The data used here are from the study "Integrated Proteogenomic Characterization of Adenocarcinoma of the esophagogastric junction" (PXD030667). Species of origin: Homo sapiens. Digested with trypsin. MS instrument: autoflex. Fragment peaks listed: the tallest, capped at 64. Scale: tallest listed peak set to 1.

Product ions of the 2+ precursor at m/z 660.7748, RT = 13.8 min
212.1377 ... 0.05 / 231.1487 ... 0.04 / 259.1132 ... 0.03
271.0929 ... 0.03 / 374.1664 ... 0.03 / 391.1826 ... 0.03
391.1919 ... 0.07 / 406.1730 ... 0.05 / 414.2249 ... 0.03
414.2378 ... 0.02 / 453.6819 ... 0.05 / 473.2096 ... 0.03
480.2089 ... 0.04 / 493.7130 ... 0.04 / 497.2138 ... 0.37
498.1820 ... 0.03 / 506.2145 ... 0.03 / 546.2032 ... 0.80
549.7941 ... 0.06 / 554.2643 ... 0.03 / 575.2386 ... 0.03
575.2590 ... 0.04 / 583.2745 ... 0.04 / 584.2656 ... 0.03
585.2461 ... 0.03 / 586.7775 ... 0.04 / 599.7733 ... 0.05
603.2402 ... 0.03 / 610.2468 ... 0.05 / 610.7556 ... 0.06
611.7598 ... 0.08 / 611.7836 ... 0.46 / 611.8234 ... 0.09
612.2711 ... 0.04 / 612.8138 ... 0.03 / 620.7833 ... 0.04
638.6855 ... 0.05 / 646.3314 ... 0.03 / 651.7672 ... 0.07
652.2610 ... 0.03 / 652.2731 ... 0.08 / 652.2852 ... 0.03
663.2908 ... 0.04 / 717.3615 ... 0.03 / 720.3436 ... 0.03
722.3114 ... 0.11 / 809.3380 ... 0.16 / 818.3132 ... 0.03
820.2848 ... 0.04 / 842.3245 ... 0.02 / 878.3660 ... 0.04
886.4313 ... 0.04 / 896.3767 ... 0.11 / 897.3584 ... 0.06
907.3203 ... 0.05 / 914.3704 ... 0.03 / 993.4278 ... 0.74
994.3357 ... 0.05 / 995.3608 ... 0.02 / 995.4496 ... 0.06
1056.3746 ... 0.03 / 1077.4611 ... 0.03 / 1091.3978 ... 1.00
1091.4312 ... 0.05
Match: TKPSSFS(+79.97)DSER - 98%
Modifications: phosphorylation on S7
Molecular formula: C51H82N15O24P
Calculated monoisotopic mass: 1319.5395 Da
Precursor mass error: -3.4 ppm
Explained intensity: 72%
Bond coverage: 7 of 10
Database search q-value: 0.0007
Organism: Homo sapiens
Observed mass: 1319.535 Da
Peptide ends: one end was not made by the enzyme
Stretches of unproven order: F6-S7, S9-R11
Interpreted peaks: 212.14 [b(2)-18]; 374.17 [y(3)-17]; 391.19 [y(3)]; 414.24 [b(4)]; 497.21 [y(9)-98^2]; 506.21 [y(4)]; 546.20 [y(9)^2]; 575.24 [y(5)-98]; 610.25 [y(10)^2]; 611.78 [precursor-98^2]; 651.77 [precursor-18^2]; 652.26 [precursor-17^2]; 652.27 [precursor-18^2 13C]; 717.36 [b(7)-98]; 722.31 [y(6)-98]; 809.34 [y(7)-98]; 820.28 [y(6)]; 896.38 [y(8)-98]; 907.32 [y(7)]; 993.43 [y(9)-98]; 994.34 [y(8)]; 1091.40 [y(9)]